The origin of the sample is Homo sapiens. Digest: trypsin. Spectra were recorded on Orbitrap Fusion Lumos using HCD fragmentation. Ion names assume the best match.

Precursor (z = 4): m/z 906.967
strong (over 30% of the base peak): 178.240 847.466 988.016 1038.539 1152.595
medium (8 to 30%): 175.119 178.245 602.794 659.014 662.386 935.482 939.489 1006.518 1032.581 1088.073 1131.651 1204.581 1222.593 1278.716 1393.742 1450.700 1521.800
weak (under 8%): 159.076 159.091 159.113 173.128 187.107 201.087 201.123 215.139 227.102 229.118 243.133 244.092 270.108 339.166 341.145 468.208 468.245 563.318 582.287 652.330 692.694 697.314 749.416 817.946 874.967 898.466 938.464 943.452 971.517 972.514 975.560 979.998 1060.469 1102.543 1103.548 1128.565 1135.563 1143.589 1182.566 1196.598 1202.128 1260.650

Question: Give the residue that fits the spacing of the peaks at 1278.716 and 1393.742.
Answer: The separation is 115.026, consistent with aspartate (D) at residue mass 115.027.

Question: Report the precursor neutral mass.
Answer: Taking the proton mass 1.00728 off the m/z and then multiplying by 4 gives 3623.839 Da.

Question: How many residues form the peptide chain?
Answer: Number of residues: 33.

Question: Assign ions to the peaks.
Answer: 159.08 is b(2), 159.11 is int. VS-CO, 173.13 is int. VT-CO, 175.12 is y(1), 187.11 is int. VS, 201.09 is int. EA, 201.12 is int. VT, 227.10 is int. PE, 229.12 is int. VE, 244.09 is int. EN, 341.15 is int. PEN, 468.25 is b(9)(2+), 563.32 is b(5), 582.29 is int. PENLQ, 602.79 is b(12)-H2O(2+), 652.33 is b(13)-H2O(2+), 659.01 is y(17)(3+), 662.39 is b(6), 692.69 is y(18)(3+), 697.31 is int. PENLQD, 749.42 is b(7), 817.95 is y(14)(2+), 847.47 is y(7), 874.97 is y(15)(2+), 935.48 is b(9), 939.49 is y(16)(2+), 975.56 is y(8), 988.02 is y(17)(2+), 1006.52 is b(10), 1032.58 is y(9), 1038.54 is y(18)(2+), 1088.07 is y(19)(2+), 1131.65 is y(10), 1135.56 is b(11), 1143.59 is y(20)-H2O(2+), 1152.60 is y(20)(2+), 1202.13 is y(21)(2+), 1204.58 is b(12)-H2O, 1222.59 is b(12), 1278.72 is y(11), 1393.74 is y(12), 1450.70 is b(14), 1521.80 is y(13)

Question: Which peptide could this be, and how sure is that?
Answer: SAYKIVSGEAESVEVTPENLQDFVGKPVFTVER (very strong)

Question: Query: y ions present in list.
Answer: y1, y7, y8, y9, y10, y11, y12, y13, y14, y15, y16, y17, y18, y19, y20 and y21.

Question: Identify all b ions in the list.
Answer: b2, b5, b6, b7, b9, b10, b11, b12 and b14.

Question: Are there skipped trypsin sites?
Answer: Yes, 1: after K4.

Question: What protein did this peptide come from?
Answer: Lon protease homolog, mitochondrial (LONP1, P36776), residues 723 to 755.